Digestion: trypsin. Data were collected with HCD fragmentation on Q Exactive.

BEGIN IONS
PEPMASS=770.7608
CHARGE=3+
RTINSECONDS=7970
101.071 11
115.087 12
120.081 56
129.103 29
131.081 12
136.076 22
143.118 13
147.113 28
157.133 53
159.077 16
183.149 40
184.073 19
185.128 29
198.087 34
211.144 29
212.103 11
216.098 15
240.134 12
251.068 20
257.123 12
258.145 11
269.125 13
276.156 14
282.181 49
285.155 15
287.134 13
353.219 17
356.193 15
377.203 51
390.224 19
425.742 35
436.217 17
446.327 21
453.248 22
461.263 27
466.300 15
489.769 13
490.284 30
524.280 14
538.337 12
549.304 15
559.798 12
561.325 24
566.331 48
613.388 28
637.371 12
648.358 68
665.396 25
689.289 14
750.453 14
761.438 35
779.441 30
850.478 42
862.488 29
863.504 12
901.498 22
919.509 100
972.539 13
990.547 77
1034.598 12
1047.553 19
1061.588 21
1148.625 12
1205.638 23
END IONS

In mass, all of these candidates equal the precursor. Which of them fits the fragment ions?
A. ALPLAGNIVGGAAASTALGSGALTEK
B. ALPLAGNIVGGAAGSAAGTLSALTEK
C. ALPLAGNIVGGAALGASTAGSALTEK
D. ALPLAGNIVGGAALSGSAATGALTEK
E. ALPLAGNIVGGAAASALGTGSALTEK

B = ALPLAGNIVGGAAGSAAGTLSALTEK.

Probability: 99%
Ion assignments: y1 at 147.113, y2 at 276.156, y3 at 377.203, y4 at 490.284, y5 at 561.325, y6 at 648.358, y7 at 761.438, y8 at 862.488, y9 at 919.509, y10 at 990.547, y11 at 1061.588, y12 at 1148.625, y13 at 1205.638, b2 at 185.128, b3 at 282.181, b5 at 466.300, b7 at 637.371, b8 at 750.453, b12 at 1034.598, y1-H2O at 129.103, y2-H2O at 258.145, y9-H2O at 901.498, y10-H2O at 972.539, a2 at 157.133, SA-CO internal at 131.081, SA internal at 159.077, LP-CO internal at 183.149, AGS-H2O internal at 198.087, LP internal at 211.144, AGS internal at 216.098, GGAA internal at 257.123, GNI internal at 285.155, AAGS internal at 287.134, LAGN internal at 356.193, PLAGN internal at 453.248, PLAGNI internal at 566.331